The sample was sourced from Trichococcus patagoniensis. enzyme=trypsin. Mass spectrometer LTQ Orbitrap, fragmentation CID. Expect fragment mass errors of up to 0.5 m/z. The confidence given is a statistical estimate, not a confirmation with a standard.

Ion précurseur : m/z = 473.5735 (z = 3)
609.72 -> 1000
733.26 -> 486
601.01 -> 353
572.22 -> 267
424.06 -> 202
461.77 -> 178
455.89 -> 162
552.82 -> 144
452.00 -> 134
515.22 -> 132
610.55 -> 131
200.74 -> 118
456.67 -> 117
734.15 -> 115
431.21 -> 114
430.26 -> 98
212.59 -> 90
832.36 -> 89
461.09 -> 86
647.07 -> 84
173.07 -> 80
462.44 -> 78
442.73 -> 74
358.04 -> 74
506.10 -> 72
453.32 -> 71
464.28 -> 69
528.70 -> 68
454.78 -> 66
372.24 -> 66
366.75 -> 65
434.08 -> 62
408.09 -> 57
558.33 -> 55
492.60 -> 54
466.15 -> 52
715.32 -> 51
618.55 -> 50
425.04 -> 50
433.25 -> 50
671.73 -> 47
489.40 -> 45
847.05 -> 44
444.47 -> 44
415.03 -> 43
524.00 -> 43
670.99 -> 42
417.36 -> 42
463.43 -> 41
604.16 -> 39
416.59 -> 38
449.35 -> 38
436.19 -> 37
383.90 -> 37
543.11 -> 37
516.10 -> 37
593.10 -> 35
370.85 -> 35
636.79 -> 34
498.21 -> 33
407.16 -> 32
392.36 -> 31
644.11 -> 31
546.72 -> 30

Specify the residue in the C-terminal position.
Lysine (K)

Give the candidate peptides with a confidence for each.
SLNRM[Oxidation]NDTVPGAK [confident]

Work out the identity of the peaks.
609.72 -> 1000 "y11++"
733.26 -> 486 "none"
601.01 -> 353 "b11++ or y11-H2O++"
572.22 -> 267 "y6+"
424.06 -> 202 "b7++"
461.77 -> 178 "none"
455.89 -> 162 "none"
552.82 -> 144 "y10++"
452.00 -> 134 "none"
515.22 -> 132 "b9-H2O++"
610.55 -> 131 "none"
200.74 -> 118 "none"
456.67 -> 117 "none"
734.15 -> 115 "none"
431.21 -> 114 "none"
430.26 -> 98 "none"
212.59 -> 90 "none"
832.36 -> 89 "none"
461.09 -> 86 "none"
647.07 -> 84 "none"
173.07 -> 80 "a2+"
462.44 -> 78 "none"
442.73 -> 74 "none"
358.04 -> 74 "none"
506.10 -> 72 "none"
453.32 -> 71 "none"
464.28 -> 69 "none"
528.70 -> 68 "none"
454.78 -> 66 "none"
372.24 -> 66 "y4+"
366.75 -> 65 "b6++"
434.08 -> 62 "none"
408.09 -> 57 "none"
558.33 -> 55 "none"
492.60 -> 54 "none"
466.15 -> 52 "none"
715.32 -> 51 "none"
618.55 -> 50 "none"
425.04 -> 50 "none"
433.25 -> 50 "none"
671.73 -> 47 "none"
489.40 -> 45 "none"
847.05 -> 44 "none"
444.47 -> 44 "none"
415.03 -> 43 "none"
524.00 -> 43 "none"
670.99 -> 42 "none"
417.36 -> 42 "none"
463.43 -> 41 "none"
604.16 -> 39 "none"
416.59 -> 38 "none"
449.35 -> 38 "none"
436.19 -> 37 "none"
383.90 -> 37 "none"
543.11 -> 37 "none"
516.10 -> 37 "none"
593.10 -> 35 "none"
370.85 -> 35 "none"
636.79 -> 34 "none"
498.21 -> 33 "none"
407.16 -> 32 "none"
392.36 -> 31 "none"
644.11 -> 31 "none"
546.72 -> 30 "none"

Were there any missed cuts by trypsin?
Total missed: 1 (after R4).

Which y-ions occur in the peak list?
y4, y6, y10 and y11.